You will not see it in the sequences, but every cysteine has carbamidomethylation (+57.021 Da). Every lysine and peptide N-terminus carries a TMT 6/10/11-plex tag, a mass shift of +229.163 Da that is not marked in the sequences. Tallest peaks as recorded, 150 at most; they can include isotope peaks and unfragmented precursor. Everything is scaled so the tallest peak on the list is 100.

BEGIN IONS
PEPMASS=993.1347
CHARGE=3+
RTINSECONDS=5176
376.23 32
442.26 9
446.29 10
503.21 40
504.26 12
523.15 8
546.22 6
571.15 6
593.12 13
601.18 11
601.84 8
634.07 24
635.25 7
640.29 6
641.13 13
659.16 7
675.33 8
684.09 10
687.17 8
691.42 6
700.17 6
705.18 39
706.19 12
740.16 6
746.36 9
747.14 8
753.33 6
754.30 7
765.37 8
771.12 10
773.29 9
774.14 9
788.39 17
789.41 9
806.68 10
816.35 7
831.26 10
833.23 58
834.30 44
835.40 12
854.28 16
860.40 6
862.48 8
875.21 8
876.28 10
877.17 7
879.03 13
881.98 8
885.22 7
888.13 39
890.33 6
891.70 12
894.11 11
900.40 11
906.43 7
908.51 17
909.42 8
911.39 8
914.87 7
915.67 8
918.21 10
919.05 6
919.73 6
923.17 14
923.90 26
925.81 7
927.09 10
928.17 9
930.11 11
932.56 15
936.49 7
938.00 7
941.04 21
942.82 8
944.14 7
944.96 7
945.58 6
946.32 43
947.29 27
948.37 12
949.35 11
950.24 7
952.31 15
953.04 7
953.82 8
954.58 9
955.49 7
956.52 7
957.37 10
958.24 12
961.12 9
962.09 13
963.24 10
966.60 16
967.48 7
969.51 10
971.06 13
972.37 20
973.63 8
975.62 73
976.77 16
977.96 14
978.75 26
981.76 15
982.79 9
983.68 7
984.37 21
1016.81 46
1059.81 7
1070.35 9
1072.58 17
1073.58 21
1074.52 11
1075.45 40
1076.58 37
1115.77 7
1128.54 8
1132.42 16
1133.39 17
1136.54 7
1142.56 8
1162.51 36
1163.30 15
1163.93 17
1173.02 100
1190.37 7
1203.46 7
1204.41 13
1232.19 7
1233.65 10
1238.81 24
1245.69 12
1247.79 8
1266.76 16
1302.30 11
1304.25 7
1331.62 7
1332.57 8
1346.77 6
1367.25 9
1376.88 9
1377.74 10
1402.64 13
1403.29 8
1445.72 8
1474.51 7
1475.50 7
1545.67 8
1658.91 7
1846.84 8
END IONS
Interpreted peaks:
  503.21 y5
  504.26 y5 iso1
  634.07 y6
  635.25 y6 iso1
  641.13 b3
  687.17 y7-H2O
  705.18 y7
  706.19 y7 iso1
  788.39 b4
  789.41 b4 iso1
  833.23 y8
  875.21 b5
  888.13 b13++
  908.51 y16++
  942.82 y17-H2O++
  946.32 y9 or b6
  952.31 y17++
  1016.81 y18++ or b15++
  1075.45 b7
  1132.42 y10
  1162.51 b8
  1173.02 b18++
  1203.46 y11
  1266.76 b20++
  1332.57 y12
Proposed sequence: TYFFSAESPEEQEAWIQAMGEAAR
Confidence: very strong, 99%
PTMs: only the fixed ones | Explained intensity: 31% | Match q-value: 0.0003 | From protein: Pleckstrin homology domain-containing family A member 6 (PLEKHA6, Q9Y2H5) | Taxon: Homo sapiens | Observed mass: 2976.382 Da | Order taken from the database: T1-F3, A6-E7, P9-Q12, W15-I16, E21-R24

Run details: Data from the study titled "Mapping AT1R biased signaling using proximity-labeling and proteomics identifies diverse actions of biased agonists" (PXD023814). Derived from Homo sapiens. The sample: material: cells (streptavidin-enriched proximity-labeled proteins); genotype: doxycycline-inducible AT1R-APEX overexpression; extract: biotin-streptavidin enrichment; method: TMT multiplexed labeling, Orbitrap. The peptides come from proteins digested with trypsin. The technique used to fragment the peptides was CID. Fragment masses are of low resolution, good to about 0.5 m/z.